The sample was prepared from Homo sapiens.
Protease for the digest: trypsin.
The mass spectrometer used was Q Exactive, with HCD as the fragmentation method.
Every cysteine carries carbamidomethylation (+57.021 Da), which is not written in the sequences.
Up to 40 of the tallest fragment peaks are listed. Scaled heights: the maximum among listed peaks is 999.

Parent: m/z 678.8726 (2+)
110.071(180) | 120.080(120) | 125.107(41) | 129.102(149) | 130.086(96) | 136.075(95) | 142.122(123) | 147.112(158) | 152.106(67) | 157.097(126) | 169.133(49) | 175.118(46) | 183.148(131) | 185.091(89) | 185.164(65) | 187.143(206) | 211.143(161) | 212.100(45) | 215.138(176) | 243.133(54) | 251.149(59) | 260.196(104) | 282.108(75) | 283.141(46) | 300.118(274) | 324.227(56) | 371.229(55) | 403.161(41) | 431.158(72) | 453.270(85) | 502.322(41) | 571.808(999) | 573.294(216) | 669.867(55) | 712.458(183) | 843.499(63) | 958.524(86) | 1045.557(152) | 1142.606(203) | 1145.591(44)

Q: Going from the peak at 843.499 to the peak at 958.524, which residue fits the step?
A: The observed gap, 115.025, agrees with the residue mass of aspartate (D), 115.027.

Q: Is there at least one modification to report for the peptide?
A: No, nothing to report.

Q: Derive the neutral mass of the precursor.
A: Computed: 1355.731 Da. Method: (m/z − 1.00728) × 2.

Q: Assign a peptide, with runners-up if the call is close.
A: {"LTPSDMPLLELK": 0.99}

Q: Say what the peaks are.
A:
- y1, 147.112
- y2, 260.196
- y4, 502.322
- y6, 712.458
- y7, 843.499
- y8, 958.524
- y9, 1045.557
- y10, 1142.606
- y10^2, 571.808
- b2, 215.138
- y1-H2O, 129.102
- y1-NH3, 130.086
- y3-H2O, 371.229
- a2, 187.143
- precursor-H2O^2, 669.867
- int PS-CO, 157.097
- int PL-CO, 183.148
- int PS, 185.091
- int PL, 211.143
- int LE, 243.133
- int PSD-H2O, 282.108
- int PSD, 300.118
- int PLL, 324.227
- int PSDM, 431.158
- int PLLE, 453.270